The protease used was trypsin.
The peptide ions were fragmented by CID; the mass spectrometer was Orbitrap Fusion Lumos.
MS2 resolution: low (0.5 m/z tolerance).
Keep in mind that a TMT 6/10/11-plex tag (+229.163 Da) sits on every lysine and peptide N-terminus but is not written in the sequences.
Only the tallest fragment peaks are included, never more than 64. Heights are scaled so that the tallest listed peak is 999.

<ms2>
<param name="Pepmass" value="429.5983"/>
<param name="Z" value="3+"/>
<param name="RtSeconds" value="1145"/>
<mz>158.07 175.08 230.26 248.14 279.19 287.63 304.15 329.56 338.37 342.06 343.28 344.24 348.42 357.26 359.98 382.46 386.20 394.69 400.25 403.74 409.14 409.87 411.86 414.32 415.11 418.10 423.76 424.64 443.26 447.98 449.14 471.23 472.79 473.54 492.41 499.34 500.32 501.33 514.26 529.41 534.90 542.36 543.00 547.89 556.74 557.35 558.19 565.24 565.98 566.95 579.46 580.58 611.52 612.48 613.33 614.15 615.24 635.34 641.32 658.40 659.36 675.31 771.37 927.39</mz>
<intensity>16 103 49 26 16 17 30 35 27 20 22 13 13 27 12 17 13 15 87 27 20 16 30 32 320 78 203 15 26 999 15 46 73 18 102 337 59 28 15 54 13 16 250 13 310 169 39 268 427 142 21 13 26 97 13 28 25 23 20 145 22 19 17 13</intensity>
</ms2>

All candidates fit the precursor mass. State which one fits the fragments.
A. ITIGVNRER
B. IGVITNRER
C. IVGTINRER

Chosen: B (IGVITNRER). Compare the matched b and y ions: 10 for A, 14 for B and 11 for C.

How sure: 99%
Ions assigned: 175.08 (y1); 304.15 (y2); 338.37 (y5 2+); 472.79 (y8 2+); 343.28 (b1); 400.25 (b2); 499.34 (b3); 612.48 (b4); 357.26 (b5 2+); 414.32 (b6 2+); 492.41 (b7 2+); 556.74 (b8 2+); 443.26 (y3-NH3); 658.40 (y5-NH3); 471.23 (a3); 423.76 (parent-H2O 3+); 500.32 (b3 isotope); 613.33 (b4 isotope); 659.36 (y5-NH3 isotope)